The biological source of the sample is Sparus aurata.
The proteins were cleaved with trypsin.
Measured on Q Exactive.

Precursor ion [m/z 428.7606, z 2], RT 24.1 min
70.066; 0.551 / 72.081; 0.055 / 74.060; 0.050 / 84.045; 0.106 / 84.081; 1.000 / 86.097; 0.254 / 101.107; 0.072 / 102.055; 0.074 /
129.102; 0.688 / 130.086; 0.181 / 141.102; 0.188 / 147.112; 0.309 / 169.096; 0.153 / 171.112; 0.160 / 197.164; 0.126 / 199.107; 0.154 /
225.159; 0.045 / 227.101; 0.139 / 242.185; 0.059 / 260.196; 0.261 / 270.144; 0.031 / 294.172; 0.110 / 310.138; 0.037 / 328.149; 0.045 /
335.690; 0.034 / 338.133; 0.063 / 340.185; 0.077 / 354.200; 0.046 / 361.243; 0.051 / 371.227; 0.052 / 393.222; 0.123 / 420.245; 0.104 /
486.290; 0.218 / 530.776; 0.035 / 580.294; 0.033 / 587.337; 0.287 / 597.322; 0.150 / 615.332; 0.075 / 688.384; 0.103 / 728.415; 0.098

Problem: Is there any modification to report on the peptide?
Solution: No, none.

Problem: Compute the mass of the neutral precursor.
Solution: 855.507 Da; that is (m/z − 1.00728) times 2.

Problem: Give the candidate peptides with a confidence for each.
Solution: KIEPELK (98%)

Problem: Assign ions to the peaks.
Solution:
70.066,imm P
84.045,imm E-H2O
84.081,imm K-NH3
86.097,imm L/I
101.107,a1
102.055,imm E
129.102,y1-H2O
130.086,y1-NH3
147.112,y1
225.159,b2-NH3
242.185,b2
260.196,y2
340.185,internal IEP
354.200,b3-NH3
371.227,b3
420.245,p-NH3++
486.290,y4
580.294,b5-NH3
597.322,b5
615.332,y5
728.415,y6

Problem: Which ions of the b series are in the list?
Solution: b2, b3 and b5.

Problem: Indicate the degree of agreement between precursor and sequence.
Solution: Theory gives m/z 428.7606; the error is then +0.1 ppm.

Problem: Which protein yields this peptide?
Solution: Glucose-6-phosphate isomerase (GPI, A0A671XHK9), residues 571 to 577 (shared; other genes: 1).